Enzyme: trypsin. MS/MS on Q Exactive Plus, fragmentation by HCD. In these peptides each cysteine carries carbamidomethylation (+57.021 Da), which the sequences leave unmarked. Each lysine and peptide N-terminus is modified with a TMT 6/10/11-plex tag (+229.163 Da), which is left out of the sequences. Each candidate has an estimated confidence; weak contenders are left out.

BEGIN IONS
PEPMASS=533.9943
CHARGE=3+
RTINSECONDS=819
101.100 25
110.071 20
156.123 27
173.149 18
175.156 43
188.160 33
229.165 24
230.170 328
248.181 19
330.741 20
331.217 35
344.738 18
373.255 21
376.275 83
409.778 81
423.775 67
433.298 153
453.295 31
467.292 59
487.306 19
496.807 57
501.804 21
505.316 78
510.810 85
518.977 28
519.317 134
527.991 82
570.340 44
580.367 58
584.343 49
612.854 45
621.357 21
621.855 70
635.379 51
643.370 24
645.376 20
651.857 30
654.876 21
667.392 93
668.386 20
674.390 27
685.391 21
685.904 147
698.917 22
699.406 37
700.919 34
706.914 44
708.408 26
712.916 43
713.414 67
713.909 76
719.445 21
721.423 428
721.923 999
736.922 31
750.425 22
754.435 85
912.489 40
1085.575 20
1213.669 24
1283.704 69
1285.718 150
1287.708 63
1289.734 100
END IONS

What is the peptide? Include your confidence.
TKGTSSFGK [0.99]

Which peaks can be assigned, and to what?
230.170 is intact tag, 331.217 is b1, 344.738 is b2(2+), 373.255 is b3(2+), 376.275 is y1, 423.775 is b4(2+), 433.298 is y2, 467.292 is b5(2+), 501.804 is b6-H2O(2+), 510.810 is b6(2+), 527.991 is precursor-H2O(3+), 580.367 is y3, 584.343 is b7(2+), 612.854 is b8(2+), 635.379 is y8(2+), 667.392 is y4, 754.435 is y5, 912.489 is y7

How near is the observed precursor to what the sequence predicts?
Against the calculated m/z of 533.9940, the error is +0.6 ppm.

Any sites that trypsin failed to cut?
1 skipped, after K2.